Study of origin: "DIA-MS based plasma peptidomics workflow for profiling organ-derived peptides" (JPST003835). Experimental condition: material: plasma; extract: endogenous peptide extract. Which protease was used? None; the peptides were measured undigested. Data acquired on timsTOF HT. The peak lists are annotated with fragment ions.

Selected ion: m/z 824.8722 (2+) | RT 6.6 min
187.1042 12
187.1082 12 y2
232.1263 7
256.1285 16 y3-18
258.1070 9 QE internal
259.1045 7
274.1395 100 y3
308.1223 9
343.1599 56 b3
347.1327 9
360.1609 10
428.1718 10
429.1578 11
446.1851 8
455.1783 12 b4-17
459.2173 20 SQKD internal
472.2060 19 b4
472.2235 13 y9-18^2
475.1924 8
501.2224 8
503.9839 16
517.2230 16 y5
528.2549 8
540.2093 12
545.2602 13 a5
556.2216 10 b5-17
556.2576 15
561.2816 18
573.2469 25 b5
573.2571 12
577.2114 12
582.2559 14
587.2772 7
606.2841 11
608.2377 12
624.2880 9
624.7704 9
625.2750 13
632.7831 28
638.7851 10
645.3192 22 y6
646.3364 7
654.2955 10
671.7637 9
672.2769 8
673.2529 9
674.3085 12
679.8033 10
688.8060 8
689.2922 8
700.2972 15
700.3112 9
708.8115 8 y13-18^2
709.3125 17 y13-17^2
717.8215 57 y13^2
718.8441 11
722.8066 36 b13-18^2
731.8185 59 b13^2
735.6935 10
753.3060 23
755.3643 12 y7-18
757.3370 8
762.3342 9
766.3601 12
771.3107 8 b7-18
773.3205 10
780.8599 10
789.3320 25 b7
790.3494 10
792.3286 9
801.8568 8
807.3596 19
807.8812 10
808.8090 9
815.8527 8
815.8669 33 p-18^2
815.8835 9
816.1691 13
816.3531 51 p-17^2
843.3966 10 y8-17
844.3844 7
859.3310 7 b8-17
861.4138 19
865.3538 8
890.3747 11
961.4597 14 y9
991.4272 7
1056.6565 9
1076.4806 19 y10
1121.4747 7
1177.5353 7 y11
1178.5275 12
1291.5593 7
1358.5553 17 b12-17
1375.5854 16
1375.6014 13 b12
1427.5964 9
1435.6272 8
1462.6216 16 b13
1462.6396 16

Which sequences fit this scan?
#1 DVQETDTSQKDQSPA | 0.99